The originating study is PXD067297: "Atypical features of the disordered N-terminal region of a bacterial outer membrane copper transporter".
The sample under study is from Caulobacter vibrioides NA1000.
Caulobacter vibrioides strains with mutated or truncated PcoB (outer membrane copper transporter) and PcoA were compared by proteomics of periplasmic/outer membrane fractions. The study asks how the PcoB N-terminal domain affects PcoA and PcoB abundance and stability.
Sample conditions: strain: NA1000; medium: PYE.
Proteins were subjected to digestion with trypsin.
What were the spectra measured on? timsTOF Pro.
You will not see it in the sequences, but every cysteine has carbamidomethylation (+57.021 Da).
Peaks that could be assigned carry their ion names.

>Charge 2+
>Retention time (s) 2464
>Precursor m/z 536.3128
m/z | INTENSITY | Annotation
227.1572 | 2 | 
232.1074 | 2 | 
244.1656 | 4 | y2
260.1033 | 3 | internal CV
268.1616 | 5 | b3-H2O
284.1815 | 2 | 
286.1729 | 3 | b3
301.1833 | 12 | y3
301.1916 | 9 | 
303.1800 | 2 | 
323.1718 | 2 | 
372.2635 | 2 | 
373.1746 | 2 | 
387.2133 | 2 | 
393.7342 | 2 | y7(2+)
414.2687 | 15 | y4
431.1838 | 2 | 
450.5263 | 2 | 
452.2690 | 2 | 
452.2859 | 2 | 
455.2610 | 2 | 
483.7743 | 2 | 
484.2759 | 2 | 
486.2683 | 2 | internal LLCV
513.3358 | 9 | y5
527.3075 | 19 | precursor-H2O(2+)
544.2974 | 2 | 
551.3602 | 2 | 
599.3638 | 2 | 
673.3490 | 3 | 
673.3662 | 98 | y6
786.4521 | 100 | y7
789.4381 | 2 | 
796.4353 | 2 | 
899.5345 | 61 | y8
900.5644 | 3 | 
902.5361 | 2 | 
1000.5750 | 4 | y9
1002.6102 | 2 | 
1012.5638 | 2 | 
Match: ATLLCVLGPK
P(correct): 0.99
Modifications: only the fixed ones | Formula: C48H86N12O13S | Error: -4.4 ppm | Matched intensity: 85% | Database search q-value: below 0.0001 | From protein: Adenosylhomocysteinase (ahcY, Q9ABH0) | Location: 133-142 | Protein's organism: Caulobacter vibrioides | Termini: one end was not made by the enzyme